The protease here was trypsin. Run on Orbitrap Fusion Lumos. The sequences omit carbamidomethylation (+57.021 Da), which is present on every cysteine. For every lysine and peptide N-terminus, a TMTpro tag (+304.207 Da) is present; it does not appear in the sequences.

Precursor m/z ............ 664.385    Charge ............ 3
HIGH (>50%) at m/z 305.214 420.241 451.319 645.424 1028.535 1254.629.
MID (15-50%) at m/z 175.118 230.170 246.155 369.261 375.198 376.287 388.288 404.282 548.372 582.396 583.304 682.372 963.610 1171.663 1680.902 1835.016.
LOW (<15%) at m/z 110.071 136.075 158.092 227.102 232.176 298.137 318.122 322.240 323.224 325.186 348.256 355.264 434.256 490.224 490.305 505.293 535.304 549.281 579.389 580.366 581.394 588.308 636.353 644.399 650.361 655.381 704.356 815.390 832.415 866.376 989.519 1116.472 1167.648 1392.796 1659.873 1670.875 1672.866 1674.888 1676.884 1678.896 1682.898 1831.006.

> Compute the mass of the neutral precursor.
1990.133 Da, calculated as (m/z − 1.00728) × 3.

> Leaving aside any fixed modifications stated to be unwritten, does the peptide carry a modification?
No.

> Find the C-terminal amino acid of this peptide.
R, that is, arginine.

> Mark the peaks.
1254.629 y11; 1028.535 y9; 305.214 intact tag; 375.198 y3; 175.118 y1; 246.155 y2; 963.610 b3; 369.261 b1++; 325.186 int. PVQ; 158.092 y1-NH3; 704.356 y6; 644.399 b6++; 832.415 y7; 815.390 y7-NH3; 490.224 y4; 580.366 b5++

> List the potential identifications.
KPEPVQTLDEAR (99%)